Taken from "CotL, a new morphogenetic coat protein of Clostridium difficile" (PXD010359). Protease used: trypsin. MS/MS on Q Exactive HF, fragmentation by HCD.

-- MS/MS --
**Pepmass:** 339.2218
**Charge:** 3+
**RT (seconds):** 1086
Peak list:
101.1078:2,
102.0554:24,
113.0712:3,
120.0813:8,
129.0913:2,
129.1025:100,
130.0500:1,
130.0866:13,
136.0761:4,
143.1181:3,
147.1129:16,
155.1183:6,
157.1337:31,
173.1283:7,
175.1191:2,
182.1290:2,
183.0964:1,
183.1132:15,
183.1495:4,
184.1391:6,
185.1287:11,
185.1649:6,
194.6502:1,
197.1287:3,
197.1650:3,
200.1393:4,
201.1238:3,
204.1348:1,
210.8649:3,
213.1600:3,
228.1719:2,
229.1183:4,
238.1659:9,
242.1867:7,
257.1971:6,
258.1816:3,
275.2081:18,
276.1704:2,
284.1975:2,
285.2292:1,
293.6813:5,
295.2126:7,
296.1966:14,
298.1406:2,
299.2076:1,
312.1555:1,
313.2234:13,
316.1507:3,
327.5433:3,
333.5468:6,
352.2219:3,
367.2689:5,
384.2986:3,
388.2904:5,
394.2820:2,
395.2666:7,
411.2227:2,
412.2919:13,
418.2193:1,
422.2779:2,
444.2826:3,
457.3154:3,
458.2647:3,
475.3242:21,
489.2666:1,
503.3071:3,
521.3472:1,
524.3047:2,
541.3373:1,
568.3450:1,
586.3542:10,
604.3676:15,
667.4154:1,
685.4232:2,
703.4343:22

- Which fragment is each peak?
  147.1129 (y_1 +K) | 275.2081 (y_2 +K) | 388.2904 (y_3 +L) | 194.6502 (y_3 2+) | 475.3242 (y_4 +S) | 238.1659 (y_4 2+) | 604.3676 (y_5 +E) | 703.4343 (y_6 +V) | 352.2219 (y_6 2+) | 444.2826 (y_8 2+ +AI) | 200.1393 (b_2 +KA) | 313.2234 (b_3 +I) | 412.2919 (b_4 +V) | 541.3373 (b_5 +E) | 129.1025 (y_1-H2O) | 130.0866 (y_1-NH3) | 257.1971 (y_2-H2O) | 258.1816 (y_2-NH3) | 457.3154 (y_4-H2O) | 586.3542 (y_5-H2O) | 293.6813 (y_5-H2O 2+) | 685.4232 (y_6-H2O) | 182.1290 (b_2-H2O) | 183.1132 (b_2-NH3) | 295.2126 (b_3-H2O) | 296.1966 (b_3-NH3) | 394.2820 (b_4-H2O) | 395.2666 (b_4-NH3) | 524.3047 (b_5-NH3) | 101.1078 (a_1) | 285.2292 (a_3) | 384.2986 (a_4) | 333.5468 (p-NH3 3+) | 157.1337 (int AI-CO) | 173.1283 (int SL-CO) | 185.1287 (int AI) | 185.1649 (int IV-CO) | 201.1238 (int SL) | 213.1600 (int IV) | 229.1183 (int VE) | 242.1867 (int LK) | 284.1975 (int AIV) | 298.1406 (int VES-H2O) | 316.1507 (int VES) | 458.2647 (int ESLK) | 102.0554 (E immonium)

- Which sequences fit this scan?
  * KAIVESLKK, probability 0.99